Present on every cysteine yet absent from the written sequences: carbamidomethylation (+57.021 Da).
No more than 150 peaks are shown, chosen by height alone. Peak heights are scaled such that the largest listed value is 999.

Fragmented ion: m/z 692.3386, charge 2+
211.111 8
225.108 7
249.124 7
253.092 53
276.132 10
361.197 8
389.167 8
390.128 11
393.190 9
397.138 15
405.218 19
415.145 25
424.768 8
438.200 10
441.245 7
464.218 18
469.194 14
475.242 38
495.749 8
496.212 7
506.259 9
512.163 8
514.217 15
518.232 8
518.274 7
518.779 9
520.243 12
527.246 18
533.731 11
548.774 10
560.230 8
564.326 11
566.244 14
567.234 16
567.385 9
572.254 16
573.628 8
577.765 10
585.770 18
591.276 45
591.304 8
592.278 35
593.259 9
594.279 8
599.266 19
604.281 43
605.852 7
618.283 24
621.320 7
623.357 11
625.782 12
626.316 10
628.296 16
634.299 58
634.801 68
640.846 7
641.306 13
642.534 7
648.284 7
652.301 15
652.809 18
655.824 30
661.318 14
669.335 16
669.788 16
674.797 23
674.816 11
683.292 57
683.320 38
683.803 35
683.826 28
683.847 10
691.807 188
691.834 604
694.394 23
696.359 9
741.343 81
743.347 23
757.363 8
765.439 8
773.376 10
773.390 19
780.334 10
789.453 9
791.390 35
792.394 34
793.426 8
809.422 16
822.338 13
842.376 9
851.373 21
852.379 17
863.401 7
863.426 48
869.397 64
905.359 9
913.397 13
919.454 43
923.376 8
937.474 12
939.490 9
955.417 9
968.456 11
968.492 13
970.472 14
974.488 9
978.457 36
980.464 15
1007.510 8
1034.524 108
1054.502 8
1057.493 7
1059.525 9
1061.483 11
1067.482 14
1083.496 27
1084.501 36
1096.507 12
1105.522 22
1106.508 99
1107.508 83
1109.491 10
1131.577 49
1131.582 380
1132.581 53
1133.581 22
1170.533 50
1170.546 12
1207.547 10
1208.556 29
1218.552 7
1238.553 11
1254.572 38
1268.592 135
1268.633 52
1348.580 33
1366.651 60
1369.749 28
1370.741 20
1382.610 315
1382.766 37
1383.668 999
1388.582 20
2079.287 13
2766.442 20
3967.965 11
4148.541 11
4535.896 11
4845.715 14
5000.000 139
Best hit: DHPPQDATFVTR
How sure: 90%
Also possible: -
Molecular formula: C60H90N18O20; Matched intensity: 28%; Backbone bonds with an ion: 7 of 11; Neutral mass: 1382.663 Da; Order not fixed by the main ion series: T8-R12
Peak assignments: [(623.357, "y5"), (694.394, "y6"), (809.422, "y7"), (405.218, "y7 2+"), (937.474, "y8"), (1034.524, "y9"), (1131.577, "y10"), (1268.633, "y11"), (253.092, "b2"), (791.390, "y7-H2O"), (919.454, "y8-H2O"), (626.316, "y11-NH3 2+"), (496.212, "b9-H2O 2+"), (683.320, "precursor-H2O 2+"), (1383.668, "precursor"), (683.826, "precursor-H2O 2+ isotope"), (1132.581, "y10 isotope"), (1133.581, "y10 2nd isotope")]
Likely also present: KFEDATVQADMK, charge 2, m/z 691.84; its peaks: y4 464.218, b4 520.243, b5 591.276, y5 592.278, y7 792.394, y8 863.426, y9 978.457, b10 1105.522, y11 1254.572

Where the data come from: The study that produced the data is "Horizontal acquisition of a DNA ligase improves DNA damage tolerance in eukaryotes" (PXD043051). The specimen is from Adineta vaga. Recorded for this sample: material: whole animal soluble protein extract. Digestion: trypsin. Instrument = timsTOF Pro.